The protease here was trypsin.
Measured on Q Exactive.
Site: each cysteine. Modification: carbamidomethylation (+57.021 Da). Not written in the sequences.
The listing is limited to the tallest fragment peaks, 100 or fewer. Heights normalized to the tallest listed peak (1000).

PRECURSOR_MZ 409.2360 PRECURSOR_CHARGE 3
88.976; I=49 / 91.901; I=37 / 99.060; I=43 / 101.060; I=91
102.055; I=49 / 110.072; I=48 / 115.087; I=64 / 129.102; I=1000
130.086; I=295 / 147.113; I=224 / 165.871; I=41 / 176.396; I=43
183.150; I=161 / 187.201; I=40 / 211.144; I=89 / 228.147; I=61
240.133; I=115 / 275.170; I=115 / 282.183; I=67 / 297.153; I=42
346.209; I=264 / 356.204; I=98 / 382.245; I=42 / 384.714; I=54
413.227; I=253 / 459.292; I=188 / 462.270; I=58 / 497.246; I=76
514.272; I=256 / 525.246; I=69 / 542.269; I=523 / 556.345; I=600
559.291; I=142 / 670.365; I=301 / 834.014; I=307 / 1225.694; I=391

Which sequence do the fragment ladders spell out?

The neutral mass of the precursor (m/z 409.2360, 3+) is 1224.686 Da.

y series read C-terminus first; origin at water plus a proton (19.018):
y1 147.113: +128.095 = K
y 275.170: +128.057 = a gap that could be Q, or A + G
y 346.209: +71.039 = A
y 459.292: +113.083 = L/I
y 556.345: +97.053 = P
Step from the last y ion to MH+: 669.35 = an unassigned stretch

Reading the b ions from the N-terminus, with a proton (1.007) as the start:
b2 228.147: +227.140 = a gap that could be A + R, or L/I + N, or Q + V
b3 356.204: +128.057 = Q
b4 413.227: +57.023 = G
b5 542.269: +129.042 = E
b6 670.365: +128.096 = K

So far the sequence reads [227.140]QGEKPLA[128.057]K, with masses in place of the unread parts. Read L as L or I.

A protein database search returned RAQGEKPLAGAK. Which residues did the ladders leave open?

227.140: RA, 227.138 by calculation
128.057: GA, 128.059 by calculation
Total: 1224.694 Da calculated, 1224.686 Da from the precursor.

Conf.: fairly high
Matched peaks:
102.055 → immonium E
129.102 → y1-H2O
130.086 → y1-NH3
147.113 → y1
183.150 → internal PL-CO
211.144 → internal PL
228.147 → b2
275.170 → y3
282.183 → internal PLA
346.209 → y4
356.204 → b3
413.227 → b4
459.292 → y5
514.272 → a5
525.246 → b5-NH3
542.269 → b5
556.345 → y6
670.365 → b6